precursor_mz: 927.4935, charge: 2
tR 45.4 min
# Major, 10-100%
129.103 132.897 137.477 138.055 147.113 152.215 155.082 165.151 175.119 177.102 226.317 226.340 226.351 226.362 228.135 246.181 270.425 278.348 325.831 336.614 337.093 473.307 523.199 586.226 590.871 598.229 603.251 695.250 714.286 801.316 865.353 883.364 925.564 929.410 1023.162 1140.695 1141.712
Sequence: (cam)-FDEHQSKPEILNLVK
Confidence: 50%
Lower-ranked matches: FDEH(cam)QSKPEILNLVK (15%)
Localization is not certain.
Labelled peaks under the best match: 147.113 (y1); 246.181 (y2); 473.307 (y4); 925.564 (y8); 1140.695 (y10); 586.226 (b4); 714.286 (b5); 801.316 (b6); 929.410 (b7); 129.103 (y1-H2O); 177.102 (a1)

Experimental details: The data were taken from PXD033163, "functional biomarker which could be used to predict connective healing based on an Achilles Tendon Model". Sampled organism(s): Homo sapiens. Experimental condition: material: Achilles tendon biopsy; clinical group: acute Achilles tendon rupture; method: C18 nanoLC, Q Exactive HF, data-dependent HCD. The proteins were cleaved with trypsin. The method of fragmentation was HCD.